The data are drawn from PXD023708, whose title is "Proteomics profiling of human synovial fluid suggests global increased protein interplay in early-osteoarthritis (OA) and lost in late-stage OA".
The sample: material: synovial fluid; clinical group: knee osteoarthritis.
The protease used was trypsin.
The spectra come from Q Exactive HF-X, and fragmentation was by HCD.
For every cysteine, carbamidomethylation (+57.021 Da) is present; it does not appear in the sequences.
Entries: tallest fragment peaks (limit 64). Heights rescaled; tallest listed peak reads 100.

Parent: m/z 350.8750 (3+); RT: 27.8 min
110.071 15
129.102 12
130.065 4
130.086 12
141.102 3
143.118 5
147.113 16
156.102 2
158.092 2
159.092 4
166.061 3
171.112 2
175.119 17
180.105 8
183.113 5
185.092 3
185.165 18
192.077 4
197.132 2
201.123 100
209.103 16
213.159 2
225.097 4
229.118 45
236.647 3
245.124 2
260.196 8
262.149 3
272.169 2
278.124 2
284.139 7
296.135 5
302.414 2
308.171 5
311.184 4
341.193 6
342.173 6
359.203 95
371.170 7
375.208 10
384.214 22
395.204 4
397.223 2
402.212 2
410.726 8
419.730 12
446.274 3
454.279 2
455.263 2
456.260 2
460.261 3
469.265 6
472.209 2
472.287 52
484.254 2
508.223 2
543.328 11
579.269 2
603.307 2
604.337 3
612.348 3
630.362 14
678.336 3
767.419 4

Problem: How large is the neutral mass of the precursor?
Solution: 1049.603 Da, which is the difference m/z − 1.00728 multiplied by 3.

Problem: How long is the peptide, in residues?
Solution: A total of 9 residues.

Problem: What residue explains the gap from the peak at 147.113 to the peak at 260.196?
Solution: Subtraction gives 113.083, which matches the residue mass of leucine or isoleucine (L/I) (113.084).

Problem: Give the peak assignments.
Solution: {"110.071": "immonium H", "129.102": "y1-H2O", "130.086": "y1-NH3", "147.113": "y1", "159.092": "immonium W", "185.165": "a2", "213.159": "b2", "260.196": "y2", "272.169": "y4^2", "278.124": "internal-AHS-H2O", "296.135": "internal-AHS", "308.171": "internal-VAH", "371.170": "internal-SPW", "375.208": "y6-H2O^2", "384.214": "y6^2", "395.204": "internal-VAHS", "397.223": "internal-PWL", "410.726": "y7-H2O^2", "419.730": "y7^2", "446.274": "y3", "460.261": "y8-H2O^2", "469.265": "y8^2", "484.254": "internal-SPWL", "543.328": "y4", "612.348": "y5-H2O", "630.362": "y5", "767.419": "y6"}

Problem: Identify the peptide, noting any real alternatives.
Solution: LVAHSPWLK
Chance of being right: 0.99
Runners-up: n/a